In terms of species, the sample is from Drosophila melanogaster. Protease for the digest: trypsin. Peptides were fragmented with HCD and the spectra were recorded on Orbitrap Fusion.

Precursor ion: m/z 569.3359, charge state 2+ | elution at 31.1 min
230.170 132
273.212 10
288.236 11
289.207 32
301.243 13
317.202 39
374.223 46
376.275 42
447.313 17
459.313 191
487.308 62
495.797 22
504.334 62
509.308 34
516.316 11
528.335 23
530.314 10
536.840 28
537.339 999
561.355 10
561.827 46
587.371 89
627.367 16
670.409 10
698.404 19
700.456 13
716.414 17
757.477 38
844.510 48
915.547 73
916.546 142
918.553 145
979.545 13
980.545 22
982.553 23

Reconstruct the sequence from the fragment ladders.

Charge 2+ and m/z 569.3359 put the neutral mass of the precursor at 1136.657 Da.

From a start of water plus a proton (19.018), the y ions read from the C-terminal end:
y1 376.275: +357.257 = K(+229.16)
y2 447.313: +71.038 = A
y3 504.334: +57.021 = G
MH+ minus the last y ion: 633.33 = residues left unassigned

b ladder as read from the N-terminus, with a proton (1.007) as the base:
b1 317.202: +316.195 = S with the terminal +229.16
b2 374.223: +57.021 = G
b3 487.308: +113.085 = L/I

The complement of y 504.334 lies 147.03 from b 487.308: M(+15.99)

It matches (+229.16)-SGIM(+15.99)GAK(+229.16), which is 1136.663 Da by calculation. These steps cannot tell L from I.

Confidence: 99%
Explained peaks: whole tag 230.170; a1 289.207; b1 317.202; b2 374.223; y1 376.275; y2 447.313; a3 459.313; b3 487.308; y3 504.334; precursor-CH4SO(2+) 537.339; y4-CH4SO 587.371; b5-CH4SO 627.367; b6-CH4SO 698.404; y5-CH4SO 700.456; y6-CH4SO 757.477